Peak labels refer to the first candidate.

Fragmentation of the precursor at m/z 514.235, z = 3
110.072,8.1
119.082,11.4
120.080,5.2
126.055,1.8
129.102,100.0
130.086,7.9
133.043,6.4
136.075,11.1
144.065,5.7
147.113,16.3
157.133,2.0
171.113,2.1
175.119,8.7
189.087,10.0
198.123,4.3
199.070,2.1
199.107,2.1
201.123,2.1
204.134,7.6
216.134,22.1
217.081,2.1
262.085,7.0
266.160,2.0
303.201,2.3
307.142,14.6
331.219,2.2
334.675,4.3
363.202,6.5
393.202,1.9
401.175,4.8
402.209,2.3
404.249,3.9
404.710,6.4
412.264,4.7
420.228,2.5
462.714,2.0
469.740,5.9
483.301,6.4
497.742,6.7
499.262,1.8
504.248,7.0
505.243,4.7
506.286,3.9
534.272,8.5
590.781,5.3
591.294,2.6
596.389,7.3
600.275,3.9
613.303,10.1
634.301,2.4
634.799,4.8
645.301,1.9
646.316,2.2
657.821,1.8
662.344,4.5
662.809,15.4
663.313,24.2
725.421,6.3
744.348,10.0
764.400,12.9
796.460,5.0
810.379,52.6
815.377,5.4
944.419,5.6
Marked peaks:
y1+ +R 175.119
y2+ +R 331.219
y6++ 404.710
y8++ +AD 497.742
y9++ +W 590.781
y10++ +S 634.301
y11++ +G 662.809
b2+ +DT 217.081
y5-H2O+ 662.344
b2-H2O+ 199.070
a2+ 189.087
immonium H 110.072
y11++ 13C 663.313
Likeliest peptide: DTGSWADQHPDRR
Match confidence: fairly high
Elemental formula: C63H93N23O23; Monoisotopic mass: 1539.6815 Da; Bond coverage: 7 of 12; Stretches of unproven order: D1-T2, A6-D7, Q8-D11

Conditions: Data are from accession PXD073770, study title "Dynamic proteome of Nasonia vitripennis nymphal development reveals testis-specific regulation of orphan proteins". The material is from Nasonia vitripennis. Enzyme: trypsin. Instrument of acquisition: Q Exactive HF.